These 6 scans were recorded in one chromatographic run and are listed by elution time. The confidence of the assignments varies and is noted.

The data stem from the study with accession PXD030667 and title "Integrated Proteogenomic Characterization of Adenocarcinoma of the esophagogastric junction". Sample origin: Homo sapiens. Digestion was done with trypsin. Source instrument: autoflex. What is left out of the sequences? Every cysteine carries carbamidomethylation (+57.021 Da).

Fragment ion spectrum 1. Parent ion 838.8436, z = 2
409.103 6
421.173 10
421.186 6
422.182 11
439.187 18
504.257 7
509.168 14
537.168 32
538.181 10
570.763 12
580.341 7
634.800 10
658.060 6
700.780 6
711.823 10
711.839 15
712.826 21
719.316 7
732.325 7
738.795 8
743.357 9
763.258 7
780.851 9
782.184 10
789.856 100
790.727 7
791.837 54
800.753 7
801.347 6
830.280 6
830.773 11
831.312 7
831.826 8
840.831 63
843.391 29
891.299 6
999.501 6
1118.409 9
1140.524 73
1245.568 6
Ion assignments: {"439.187": "b5-H3PO4", "537.168": "b5", "570.763": "y11++", "634.800": "y12++", "711.839": "y14++", "763.258": "b7", "789.856": "precursor-H3PO4++", "843.391": "y8", "1140.524": "y11"}
Proposed peptides: {"SS(ph)PGQPEAGPEGAQER": "55%", "S(ph)SPGQPEAGPEGAQER": "15%", "none of these": "30%"}
The peaks do not settle the modification site.

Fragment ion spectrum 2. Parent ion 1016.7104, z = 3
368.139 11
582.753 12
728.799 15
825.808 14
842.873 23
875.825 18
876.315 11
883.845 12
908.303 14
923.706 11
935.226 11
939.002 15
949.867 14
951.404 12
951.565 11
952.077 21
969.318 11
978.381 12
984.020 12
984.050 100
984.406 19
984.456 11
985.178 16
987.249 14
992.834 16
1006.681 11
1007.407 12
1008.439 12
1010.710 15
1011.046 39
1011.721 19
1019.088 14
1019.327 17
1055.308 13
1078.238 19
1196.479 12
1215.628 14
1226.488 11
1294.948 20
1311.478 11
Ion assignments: {"984.050": "precursor-H3PO4+++", "992.834": "b15-H2O++", "1010.710": "precursor-H2O+++", "1011.046": "precursor-NH3+++", "1294.948": "b21++"}
Proposed peptides: {"LVEDERS(ph)DREETES(ph)S(ph)EGEEAAAGGGAK": "15%", "LVEDERSDREET(ph)ES(ph)S(ph)EGEEAAAGGGAK": "5%", "LVEDERS(ph)DREET(ph)ESS(ph)EGEEAAAGGGAK": "5%", "none of these": "75%"}
The peaks do not settle the modification site.

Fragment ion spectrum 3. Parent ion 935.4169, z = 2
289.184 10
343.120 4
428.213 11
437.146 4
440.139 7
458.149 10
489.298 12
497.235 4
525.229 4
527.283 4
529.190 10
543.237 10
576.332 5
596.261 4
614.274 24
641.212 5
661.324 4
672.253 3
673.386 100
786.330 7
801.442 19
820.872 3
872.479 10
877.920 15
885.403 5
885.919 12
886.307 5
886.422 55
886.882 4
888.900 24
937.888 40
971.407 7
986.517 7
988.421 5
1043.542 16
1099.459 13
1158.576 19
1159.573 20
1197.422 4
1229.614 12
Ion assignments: {"289.184": "y3", "428.213": "b5-H3PO4", "437.146": "b4-H2O", "489.298": "y5", "527.283": "int(PSSLAA)", "543.237": "b6-H3PO4", "576.332": "y6", "614.274": "b7-H3PO4", "641.212": "b6", "673.386": "y7", "786.330": "b9-H3PO4", "801.442": "y8", "872.479": "y9", "886.422": "precursor-H3PO4++", "971.407": "b11-H3PO4", "986.517": "y10", "1043.542": "y11", "1099.459": "b12-H3PO4", "1158.576": "y12", "1159.573": "y12 iso1", "1197.422": "b12", "1229.614": "y13"}
Proposed peptides: {"LS(ph)SSADAN(deam)GNAQPSSLAAK": "90%"}
Modifications: phosphorylation on S2 and deamidation on N8
Calculated mass: 1868.8153 Da
Intensity explained: 70%

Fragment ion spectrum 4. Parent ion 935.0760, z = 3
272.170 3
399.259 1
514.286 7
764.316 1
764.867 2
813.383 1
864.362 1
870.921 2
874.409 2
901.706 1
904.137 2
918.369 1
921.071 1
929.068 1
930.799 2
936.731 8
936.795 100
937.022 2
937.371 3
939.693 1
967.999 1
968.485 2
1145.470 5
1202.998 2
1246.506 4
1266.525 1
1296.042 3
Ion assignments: {"272.170": "y2", "399.259": "b4", "514.286": "b5", "813.383": "y7", "864.362": "y22+++", "918.369": "y15++", "929.068": "precursor-H2O+++", "968.485": "b9", "1145.470": "y19++", "1202.998": "y20++", "1246.506": "y21++", "1266.525": "b22++", "1296.042": "y22++"}
Proposed peptides: {"IVVSDPEDITDCPRT(ph)PDTPNNDPR": "65%", "IVVSDPEDIT(ph)DCPRTPDTPNNDPR": "15%", "none of these": "20%"}
The peaks do not settle the modification site.

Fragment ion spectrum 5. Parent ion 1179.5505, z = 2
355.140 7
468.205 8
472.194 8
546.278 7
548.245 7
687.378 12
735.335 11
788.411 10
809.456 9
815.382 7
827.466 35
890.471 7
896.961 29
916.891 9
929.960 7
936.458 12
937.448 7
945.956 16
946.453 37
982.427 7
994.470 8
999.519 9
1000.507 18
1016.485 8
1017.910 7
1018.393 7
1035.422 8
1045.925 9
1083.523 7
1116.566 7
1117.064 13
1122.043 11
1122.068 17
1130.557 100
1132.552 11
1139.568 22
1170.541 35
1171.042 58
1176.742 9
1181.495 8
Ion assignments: {"809.456": "y7-H2O", "815.382": "y14-H2O++", "827.466": "y7", "936.458": "b8-H3PO4", "999.519": "y9", "1016.485": "b18-H3PO4++", "1130.557": "precursor-H3PO4++", "1170.541": "precursor-H2O++", "1171.042": "precursor-NH3++"}
Proposed peptides: {"ENQEPLRS(ph)PEVGDEEALRPL": "60%", "none of these": "40%"}

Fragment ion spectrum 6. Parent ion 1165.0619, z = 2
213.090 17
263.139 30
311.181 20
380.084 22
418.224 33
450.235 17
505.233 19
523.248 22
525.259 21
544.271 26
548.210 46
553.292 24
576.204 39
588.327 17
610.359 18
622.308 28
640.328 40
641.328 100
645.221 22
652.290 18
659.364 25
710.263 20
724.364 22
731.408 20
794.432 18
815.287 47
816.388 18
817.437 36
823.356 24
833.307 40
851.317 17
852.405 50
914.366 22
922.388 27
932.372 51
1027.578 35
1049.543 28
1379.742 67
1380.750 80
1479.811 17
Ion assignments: {"213.090": "b2", "380.084": "b3", "418.224": "y4", "450.235": "int(PAPSP)", "548.210": "a5", "553.292": "int(PSPLSA)", "576.204": "b5", "588.327": "y6", "645.221": "b6-H2O", "652.290": "b7-H3PO4", "659.364": "y7", "731.408": "y16-NH3++", "817.437": "y9", "833.307": "b8-H2O", "851.317": "b8", "852.405": "b9-H3PO4", "932.372": "b9-H2O", "1027.578": "y11", "1379.742": "y15", "1380.750": "y15 iso1"}
Proposed peptides: {"DPS(ph)PVSSTVPAPSPLSAAAVSPSK": "85%", "none of these": "15%"}
Modifications: phosphorylation on S3
Calculated mass: 2328.1250 Da
Intensity explained: 54%
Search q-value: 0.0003